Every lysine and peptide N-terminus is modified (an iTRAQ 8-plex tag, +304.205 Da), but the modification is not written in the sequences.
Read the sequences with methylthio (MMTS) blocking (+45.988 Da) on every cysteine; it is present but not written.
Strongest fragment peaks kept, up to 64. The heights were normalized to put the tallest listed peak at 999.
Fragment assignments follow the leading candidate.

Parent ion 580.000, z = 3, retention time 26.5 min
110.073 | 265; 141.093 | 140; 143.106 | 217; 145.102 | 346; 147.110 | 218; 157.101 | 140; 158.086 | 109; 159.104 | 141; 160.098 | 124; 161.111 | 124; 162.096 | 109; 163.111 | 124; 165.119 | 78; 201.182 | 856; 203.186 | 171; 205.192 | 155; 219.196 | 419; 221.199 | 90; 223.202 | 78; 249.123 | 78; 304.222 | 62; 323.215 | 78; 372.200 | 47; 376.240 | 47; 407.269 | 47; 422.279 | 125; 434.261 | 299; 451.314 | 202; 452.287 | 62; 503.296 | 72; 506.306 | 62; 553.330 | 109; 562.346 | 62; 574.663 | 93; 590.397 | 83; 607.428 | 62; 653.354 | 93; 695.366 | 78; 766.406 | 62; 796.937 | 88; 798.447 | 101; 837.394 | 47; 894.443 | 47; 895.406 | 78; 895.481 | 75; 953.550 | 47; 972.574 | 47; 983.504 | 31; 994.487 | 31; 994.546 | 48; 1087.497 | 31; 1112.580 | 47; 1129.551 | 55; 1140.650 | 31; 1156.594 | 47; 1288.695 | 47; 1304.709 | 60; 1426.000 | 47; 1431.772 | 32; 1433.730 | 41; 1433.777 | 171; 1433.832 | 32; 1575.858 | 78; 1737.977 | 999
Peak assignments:
  451.314 y1
  607.428 y2
  422.279 y4++
  972.574 y5
  434.261 b1
  695.366 b3
  766.406 b4
  590.397 y2-NH3
  1140.650 y7-NH3
  553.330 a2
  110.073 immonium H
Assignment: EFNAEVHRK
Conf.: 99%
Chemical formula: C63[13C]14H124N22[15N]2O21; Share of listed intensity explained: 17%; From protein: Large ribosomal subunit protein uL18 (RPL5, P46777); Residues: 189-197; Residues whose order the peaks leave open: F2-N3, V6-H7

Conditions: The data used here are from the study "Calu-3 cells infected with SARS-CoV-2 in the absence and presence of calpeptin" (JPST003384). The sample analysed here came from Homo sapiens. Enzyme used for proteolysis: trypsin. The spectra were recorded on TripleTOF 5600.